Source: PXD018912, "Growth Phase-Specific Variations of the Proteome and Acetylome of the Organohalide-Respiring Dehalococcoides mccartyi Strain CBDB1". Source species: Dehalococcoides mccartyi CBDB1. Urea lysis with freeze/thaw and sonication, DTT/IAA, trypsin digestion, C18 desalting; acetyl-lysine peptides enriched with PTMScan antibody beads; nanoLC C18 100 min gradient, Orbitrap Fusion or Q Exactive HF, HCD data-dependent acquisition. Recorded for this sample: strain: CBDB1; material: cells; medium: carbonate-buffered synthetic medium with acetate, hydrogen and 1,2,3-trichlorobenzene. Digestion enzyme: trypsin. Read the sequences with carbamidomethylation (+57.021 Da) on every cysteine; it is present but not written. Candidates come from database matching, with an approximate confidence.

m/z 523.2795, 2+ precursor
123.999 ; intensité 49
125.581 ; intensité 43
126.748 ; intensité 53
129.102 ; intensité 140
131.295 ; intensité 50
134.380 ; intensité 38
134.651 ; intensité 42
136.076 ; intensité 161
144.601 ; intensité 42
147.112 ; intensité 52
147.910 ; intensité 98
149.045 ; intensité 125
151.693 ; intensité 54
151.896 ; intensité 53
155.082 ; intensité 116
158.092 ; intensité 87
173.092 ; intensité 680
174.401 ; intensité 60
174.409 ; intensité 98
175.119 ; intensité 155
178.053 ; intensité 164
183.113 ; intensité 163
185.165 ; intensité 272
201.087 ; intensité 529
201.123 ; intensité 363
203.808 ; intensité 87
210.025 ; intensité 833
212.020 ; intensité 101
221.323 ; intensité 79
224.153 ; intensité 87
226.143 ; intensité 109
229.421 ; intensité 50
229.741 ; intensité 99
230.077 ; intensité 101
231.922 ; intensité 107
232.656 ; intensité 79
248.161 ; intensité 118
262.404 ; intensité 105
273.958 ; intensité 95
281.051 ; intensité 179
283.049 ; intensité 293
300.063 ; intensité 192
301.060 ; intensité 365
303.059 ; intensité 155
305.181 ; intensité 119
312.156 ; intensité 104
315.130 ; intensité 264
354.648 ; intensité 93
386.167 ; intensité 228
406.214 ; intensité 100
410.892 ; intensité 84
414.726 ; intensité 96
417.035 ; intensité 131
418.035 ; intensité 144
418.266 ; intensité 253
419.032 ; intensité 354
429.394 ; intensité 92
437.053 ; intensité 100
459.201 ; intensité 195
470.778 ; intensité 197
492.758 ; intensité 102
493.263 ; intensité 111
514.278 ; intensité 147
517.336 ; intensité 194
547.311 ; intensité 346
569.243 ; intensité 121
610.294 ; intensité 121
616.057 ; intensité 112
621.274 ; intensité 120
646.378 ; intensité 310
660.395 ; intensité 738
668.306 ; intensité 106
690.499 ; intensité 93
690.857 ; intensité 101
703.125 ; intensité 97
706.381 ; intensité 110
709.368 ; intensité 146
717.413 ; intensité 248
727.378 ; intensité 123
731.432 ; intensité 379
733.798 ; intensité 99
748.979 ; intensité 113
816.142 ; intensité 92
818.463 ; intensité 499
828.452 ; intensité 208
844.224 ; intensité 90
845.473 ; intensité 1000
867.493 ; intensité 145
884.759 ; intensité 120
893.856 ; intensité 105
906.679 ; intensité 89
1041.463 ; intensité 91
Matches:
  AENALEAVTK (prob. 99%)
Chemical formula: C44H76N12O17
Precursor error: -0.7 ppm
Bonds covered: 7 of 9
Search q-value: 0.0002
Protein's organism: Dehalococcoides mccartyi
Precursor neutral mass: 1044.544 Da
Annotated peaks: 129.102 -> y1-H2O, 147.112 -> y1, 173.092 -> a2, 201.087 -> b2, 248.161 -> y2, 315.130 -> b3, 386.167 -> b4, 414.726 -> y8-NH3(2+), 418.266 -> y4, 514.278 -> precursor-H2O(2+), 547.311 -> y5, 660.395 -> y6, 731.432 -> y7, 828.452 -> y8-NH3, 845.473 -> y8